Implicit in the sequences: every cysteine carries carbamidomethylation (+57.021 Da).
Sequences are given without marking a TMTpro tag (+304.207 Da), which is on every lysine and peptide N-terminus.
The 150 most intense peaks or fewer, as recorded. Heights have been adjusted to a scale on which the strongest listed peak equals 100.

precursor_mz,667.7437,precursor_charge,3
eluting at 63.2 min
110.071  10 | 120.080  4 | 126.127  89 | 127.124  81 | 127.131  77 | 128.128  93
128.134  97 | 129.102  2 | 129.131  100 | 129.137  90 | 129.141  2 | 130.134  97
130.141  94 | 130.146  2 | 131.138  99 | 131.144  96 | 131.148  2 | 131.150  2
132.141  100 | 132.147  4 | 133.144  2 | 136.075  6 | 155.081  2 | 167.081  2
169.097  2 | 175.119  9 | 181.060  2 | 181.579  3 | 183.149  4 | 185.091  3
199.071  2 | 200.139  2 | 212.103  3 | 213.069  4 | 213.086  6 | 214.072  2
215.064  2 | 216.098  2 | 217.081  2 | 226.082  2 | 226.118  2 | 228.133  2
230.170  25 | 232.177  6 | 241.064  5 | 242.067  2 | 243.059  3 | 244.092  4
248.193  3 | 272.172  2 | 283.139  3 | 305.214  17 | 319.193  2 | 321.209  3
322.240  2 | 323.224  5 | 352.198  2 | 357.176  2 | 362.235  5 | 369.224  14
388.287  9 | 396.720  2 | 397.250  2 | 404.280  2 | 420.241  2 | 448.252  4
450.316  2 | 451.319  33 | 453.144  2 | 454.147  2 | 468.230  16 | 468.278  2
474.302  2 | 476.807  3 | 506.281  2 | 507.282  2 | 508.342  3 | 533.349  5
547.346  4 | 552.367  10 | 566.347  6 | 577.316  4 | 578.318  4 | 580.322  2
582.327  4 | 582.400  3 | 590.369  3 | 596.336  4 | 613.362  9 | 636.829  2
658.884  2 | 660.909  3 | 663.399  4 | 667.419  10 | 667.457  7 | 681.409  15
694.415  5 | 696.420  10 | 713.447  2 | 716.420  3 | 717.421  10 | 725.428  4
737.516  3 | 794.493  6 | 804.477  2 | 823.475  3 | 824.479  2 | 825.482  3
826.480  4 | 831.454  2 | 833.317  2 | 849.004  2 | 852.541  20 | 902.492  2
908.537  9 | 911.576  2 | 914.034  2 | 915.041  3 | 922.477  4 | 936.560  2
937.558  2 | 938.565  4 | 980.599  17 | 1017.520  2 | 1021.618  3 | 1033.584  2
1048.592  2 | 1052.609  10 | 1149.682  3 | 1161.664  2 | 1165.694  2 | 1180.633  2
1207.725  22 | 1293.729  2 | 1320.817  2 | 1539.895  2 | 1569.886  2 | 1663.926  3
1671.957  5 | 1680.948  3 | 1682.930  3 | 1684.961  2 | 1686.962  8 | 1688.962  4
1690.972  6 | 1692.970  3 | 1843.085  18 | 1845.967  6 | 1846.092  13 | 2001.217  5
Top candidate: KDQINIETK, 0.99
Precursor mass error: +0.2 ppm | Intensity explained: 74% | Backbone bonds with an ion: 8 of 8 | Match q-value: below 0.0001 | Observed mass: 2000.209 Da | Order not shown by the fragments: none
Labelled peaks: 451.319 -> y(1) +K, 552.367 -> y(2) +T, 681.409 -> y(3) +E, 794.493 -> y(4) +I, 908.537 -> y(5) +N, 1021.618 -> y(6) +I, 1149.682 -> y(7) +Q, 737.516 -> b(1) +K, 852.541 -> b(2) +D, 980.599 -> b(3) +Q, 547.346 -> b(4)++ +I, 1207.725 -> b(5) +N, 1320.817 -> b(6) +I, 660.909 -> b(6)++, 725.428 -> b(7)++ +E, 663.399 -> y(3)-H2O, 716.420 -> b(7)-H2O++, 2001.217 -> precursor, 357.176 -> internal-DQI, 305.214 -> intact tag, 126.127 -> reporter, 127.124 -> reporter, 127.131 -> reporter, 128.128 -> reporter, 128.134 -> reporter, 129.131 -> reporter, 129.137 -> reporter, 129.141 -> reporter, 130.134 -> reporter, 130.141 -> reporter, 130.146 -> reporter, 131.138 -> reporter, 131.144 -> reporter, 131.148 -> reporter, 131.150 -> reporter, 132.141 -> reporter, 132.147 -> reporter, 133.144 -> reporter

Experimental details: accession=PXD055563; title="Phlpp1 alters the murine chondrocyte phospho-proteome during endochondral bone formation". The sample was obtained from Mus musculus. The sample: material: chondrocytes; extract: total protein (unenriched); fraction: 09. The protease here was trypsin. MS used: Orbitrap Fusion Lumos.